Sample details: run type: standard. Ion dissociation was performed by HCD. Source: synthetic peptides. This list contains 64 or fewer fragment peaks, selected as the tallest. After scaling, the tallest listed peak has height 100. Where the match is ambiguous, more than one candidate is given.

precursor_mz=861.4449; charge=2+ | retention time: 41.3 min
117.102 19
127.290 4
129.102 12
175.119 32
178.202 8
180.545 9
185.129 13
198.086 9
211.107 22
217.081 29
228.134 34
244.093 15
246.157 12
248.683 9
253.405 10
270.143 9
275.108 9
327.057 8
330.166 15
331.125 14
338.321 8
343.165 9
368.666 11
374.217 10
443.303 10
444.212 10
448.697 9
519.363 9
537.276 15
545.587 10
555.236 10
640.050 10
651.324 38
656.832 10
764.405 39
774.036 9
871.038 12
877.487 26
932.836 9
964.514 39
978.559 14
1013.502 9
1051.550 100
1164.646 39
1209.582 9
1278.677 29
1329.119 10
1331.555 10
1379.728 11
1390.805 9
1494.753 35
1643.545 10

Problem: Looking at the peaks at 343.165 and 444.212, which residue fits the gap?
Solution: Subtraction gives 101.047, which matches the residue mass of threonine (T) (101.048).

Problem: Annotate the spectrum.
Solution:
175.119 y1
246.157 y2
374.217 y3
537.276 y4
651.324 y5
764.405 y6
877.487 y7
964.514 y8
1051.550 y9
1164.646 y10
1278.677 y11
1379.728 y12
1494.753 y13
228.134 b2
343.165 b3
444.212 b4
211.107 b2-NH3
217.081 internal DT
244.093 internal QD
331.125 internal DTN

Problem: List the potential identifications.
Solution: VQDTNLSSLINYQAR (0.99)

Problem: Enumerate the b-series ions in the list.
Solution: b2, b3 and b4.

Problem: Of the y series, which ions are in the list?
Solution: y1, y2, y3, y4, y5, y6, y7, y8, y9, y10, y11, y12 and y13.

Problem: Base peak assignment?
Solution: You are looking at y9 at m/z 1051.550, which corresponds to the last 9 residues (SSLINYQAR), charge 1+.